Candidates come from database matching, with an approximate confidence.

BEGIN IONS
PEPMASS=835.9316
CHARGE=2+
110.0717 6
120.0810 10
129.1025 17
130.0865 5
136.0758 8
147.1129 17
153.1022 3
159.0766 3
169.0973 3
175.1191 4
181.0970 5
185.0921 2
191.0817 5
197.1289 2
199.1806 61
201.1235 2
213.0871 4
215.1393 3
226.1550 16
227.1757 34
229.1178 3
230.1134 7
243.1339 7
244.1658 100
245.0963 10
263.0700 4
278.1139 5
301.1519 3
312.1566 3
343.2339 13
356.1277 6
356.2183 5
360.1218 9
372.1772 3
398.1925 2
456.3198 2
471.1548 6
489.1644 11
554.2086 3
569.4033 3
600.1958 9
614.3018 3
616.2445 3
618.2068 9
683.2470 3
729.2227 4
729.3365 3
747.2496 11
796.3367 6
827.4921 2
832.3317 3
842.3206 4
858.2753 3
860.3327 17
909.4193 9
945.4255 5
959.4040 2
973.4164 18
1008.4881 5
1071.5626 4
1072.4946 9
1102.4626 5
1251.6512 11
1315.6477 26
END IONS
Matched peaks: {"244.1658": "y2", "199.1806": "a2", "227.1757": "b2", "1315.6477": "y11", "973.4164": "b8", "129.1025": "y1-H2O", "147.1129": "y1", "226.1550": "y2-H2O", "343.2339": "y3", "747.2496": "internal PM(+15.99)DEEE", "1251.6512": "y11-CH4SO", "489.1644": "internal EPM(+15.99)D", "245.0963": "internal PM(+15.99)", "618.2068": "internal PM(+15.99)DEE", "360.1218": "internal PM(+15.99)D", "909.4193": "b8-CH4SO", "243.1339": "internal IE", "945.4255": "a8", "356.2183": "b3", "130.0865": "y1-NH3", "1102.4626": "b9", "1071.5626": "y9", "263.0700": "internal M(+15.99)D", "215.1393": "internal IE-CO", "569.4033": "y5", "372.1772": "internal EEL", "827.4921": "y7", "456.3198": "y4", "197.1289": "internal VP"}
Best match: IIEPM(+15.99)DEEELLVPK (0.99)
Chemical formula: C74H123N15O26S; Calculated mass: 1669.8484 Da; Precursor error: +0.1 ppm; Intensity explained: 71%

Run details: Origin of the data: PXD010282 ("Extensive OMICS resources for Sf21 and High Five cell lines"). The study's record names Spodoptera frugiperda and Trichoplusia ni. Recorded for this sample: strain: Sf21; material: cells; extract: tryptic peptides, high pH reversed-phase prefractionated; method: MaxQuant Andromeda peak list, HCD FTMS. enzyme=trypsin. The peak lists were processed by MaxQuant, which moves fragments of known charge to their 1+ m/z.